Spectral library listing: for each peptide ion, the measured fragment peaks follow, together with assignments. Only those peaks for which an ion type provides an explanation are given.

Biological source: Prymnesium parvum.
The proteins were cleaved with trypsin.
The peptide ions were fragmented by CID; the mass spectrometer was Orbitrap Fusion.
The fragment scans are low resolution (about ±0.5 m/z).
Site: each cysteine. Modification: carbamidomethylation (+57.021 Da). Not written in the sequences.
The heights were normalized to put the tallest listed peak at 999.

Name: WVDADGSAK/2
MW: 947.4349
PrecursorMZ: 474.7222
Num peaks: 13
147.1 13 y(1)+
258.2 504 a(2)+
286.2 423 b(2)+
332.3 32 y(7)++
362.3 71 y(4)+
401.2 37 b(3)+
466.1 849 precursor-H2O++
548.3 49 y(6)+
587.4 24 b(5)+
663.3 999 y(7)+
664.3 345 y(7)+ isotope
762.3 69 y(8)+
763.3 43 y(8)+ isotope
Reliability: confident

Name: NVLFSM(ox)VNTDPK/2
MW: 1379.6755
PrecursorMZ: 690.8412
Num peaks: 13
244.1 240 y(2)+
327.2 290 b(3)+
460.4 76 y(4)+
474.3 102 b(4)+
574.2 130 y(5)+
584.2 236 y(10)++
673.4 174 y(6)+
681.8 999 precursor-H2O++
907.5 364 y(8)+
1022.6 70 b(9)+
1054.5 490 y(9)+
1137.5 402 b(10)+
1167.6 403 y(10)+
Reliability: confident

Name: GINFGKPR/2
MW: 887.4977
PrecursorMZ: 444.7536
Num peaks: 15
143.2 292 a(2)+
171.1 182 b(2)+
175.1 76 y(1)+
272.2 498 y(2)+
285.2 352 b(3)+
359.7 968 y(6)++
400.3 153 y(3)+
432.2 192 b(4)+
435.3 753 precursor-H2O++
457.3 999 y(4)+
489.3 182 b(5)+
490.3 62 b(5)+ isotope
604.4 630 y(5)+
701.4 143 y(6)-NH3+
718.3 509 y(6)+
Reliability: confident